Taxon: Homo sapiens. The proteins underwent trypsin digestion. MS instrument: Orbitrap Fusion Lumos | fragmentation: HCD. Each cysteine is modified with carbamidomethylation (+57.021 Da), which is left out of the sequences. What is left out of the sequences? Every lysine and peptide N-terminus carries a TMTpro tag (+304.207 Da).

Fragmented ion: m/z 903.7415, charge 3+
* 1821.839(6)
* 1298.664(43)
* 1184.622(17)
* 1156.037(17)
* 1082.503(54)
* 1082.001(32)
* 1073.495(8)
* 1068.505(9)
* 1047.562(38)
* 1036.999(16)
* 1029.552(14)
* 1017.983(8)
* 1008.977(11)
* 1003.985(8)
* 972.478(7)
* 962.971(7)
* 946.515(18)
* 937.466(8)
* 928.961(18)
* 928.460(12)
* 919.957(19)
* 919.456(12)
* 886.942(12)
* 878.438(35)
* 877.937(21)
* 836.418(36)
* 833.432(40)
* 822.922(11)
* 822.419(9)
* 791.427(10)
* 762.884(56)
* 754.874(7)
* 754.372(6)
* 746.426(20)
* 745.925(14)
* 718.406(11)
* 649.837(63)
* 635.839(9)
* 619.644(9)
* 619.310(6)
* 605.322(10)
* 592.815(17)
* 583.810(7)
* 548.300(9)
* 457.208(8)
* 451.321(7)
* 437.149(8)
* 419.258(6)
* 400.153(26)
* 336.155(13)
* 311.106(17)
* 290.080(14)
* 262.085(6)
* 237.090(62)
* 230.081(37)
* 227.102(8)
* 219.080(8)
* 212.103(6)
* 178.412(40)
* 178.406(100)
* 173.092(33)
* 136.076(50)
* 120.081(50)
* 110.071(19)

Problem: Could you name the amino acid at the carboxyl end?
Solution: A (alanine).

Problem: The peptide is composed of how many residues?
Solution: Residues: 20.

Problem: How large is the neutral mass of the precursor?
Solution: (m/z − 1.00728) × 3 = 2708.203 Da.

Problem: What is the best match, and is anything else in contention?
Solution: NEGIDLTHNPEFTTCEFYM(+15.99)A (almost certain)

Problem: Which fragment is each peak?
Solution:
  237.090 y2 +M(+15.99)A
  400.153 y3 +Y
  419.258 b1 +N
  548.300 b2 +E
  605.322 b3 +G
  718.406 b4 +I
  833.432 b5 +D
  946.515 b6 +L
  1047.562 b7 +T
  1184.622 b8 +H
  592.815 b8^2
  1298.664 b9 +N
  649.837 b9^2
  762.884 b11^2 +PE
  836.418 b12^2 +F
  886.942 b13^2 +T
  937.466 b14^2 +T
  1082.001 b16^2 +CE
  173.092 y2-CH4SO
  219.080 y2-H2O
  336.155 y3-CH4SO
  1029.552 b7-H2O
  583.810 b8-H2O^2
  754.372 b11-NH3^2
  877.937 b13-H2O^2
  928.460 b14-H2O^2
  1008.977 b15-NH3^2
  1073.495 b16-NH3^2
  212.103 internal NP
  227.102 internal PE
  262.085 internal TC
  290.080 internal CE
  311.106 internal YM(+15.99)
  437.149 internal CEF
  110.071 Imm-H
  120.081 Imm-F
  136.076 Imm-Y
  754.874 b11-NH3^2 M+1
  878.438 b13-H2O^2 M+1
  928.961 b14-H2O^2 M+1
  1082.503 b16^2 M+1

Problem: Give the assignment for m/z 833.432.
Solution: The peak at m/z 833.432 is assigned to b5, which represents the first 5 residues (NEGID), charge 1+.